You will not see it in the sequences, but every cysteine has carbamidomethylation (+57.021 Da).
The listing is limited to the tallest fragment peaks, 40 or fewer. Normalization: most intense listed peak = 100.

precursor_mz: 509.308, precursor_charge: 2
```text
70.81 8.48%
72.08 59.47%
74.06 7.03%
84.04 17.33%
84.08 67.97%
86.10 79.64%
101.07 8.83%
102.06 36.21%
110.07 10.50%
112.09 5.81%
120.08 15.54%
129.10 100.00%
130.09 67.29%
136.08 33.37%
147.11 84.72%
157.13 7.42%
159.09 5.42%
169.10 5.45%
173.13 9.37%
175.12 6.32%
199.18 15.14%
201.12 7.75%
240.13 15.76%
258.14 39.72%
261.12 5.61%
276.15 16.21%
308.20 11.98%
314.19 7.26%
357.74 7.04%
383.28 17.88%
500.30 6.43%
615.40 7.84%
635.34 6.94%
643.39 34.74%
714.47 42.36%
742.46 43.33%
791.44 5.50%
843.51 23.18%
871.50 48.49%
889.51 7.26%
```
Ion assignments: 129.10 -> y(1)-H2O | 147.11 -> y(1) | 86.10 -> imm(L/I) | 84.08 -> imm(K-NH3) | 130.09 -> y(1)-NH3 | 72.08 -> imm(V) | 871.50 -> b(7) | 742.46 -> b(6) | 714.47 -> a(6) | 258.14 -> y(2)-H2O | 102.06 -> imm(E) | 643.39 -> b(5) | 136.08 -> imm(Y) | 843.51 -> a(7) | 383.28 -> b(3) | 84.04 -> imm(E-H2O) | 276.15 -> y(2) | 199.18 -> a(2) | 635.34 -> y(5) | 500.30 -> precursor-H2O++ | 112.09 -> imm(R-NH3) | 261.12 -> int. PY | 791.44 -> y(6)
Assignment: LLRPYVEK, 99%
Formula: C48H80N12O12 | Calculated monoisotopic mass: 1016.6019 Da | Matched intensity: 85% | Observed mass: 1016.601 Da | Order not shown by the fragments: P4-Y5

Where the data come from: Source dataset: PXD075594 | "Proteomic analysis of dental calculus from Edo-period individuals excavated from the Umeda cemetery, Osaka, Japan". Sample details: organism: Homo sapiens; material: dental calculus (archaeological). The proteins were cleaved with trypsin. Which instrument and fragmentation? Q Exactive Plus and HCD.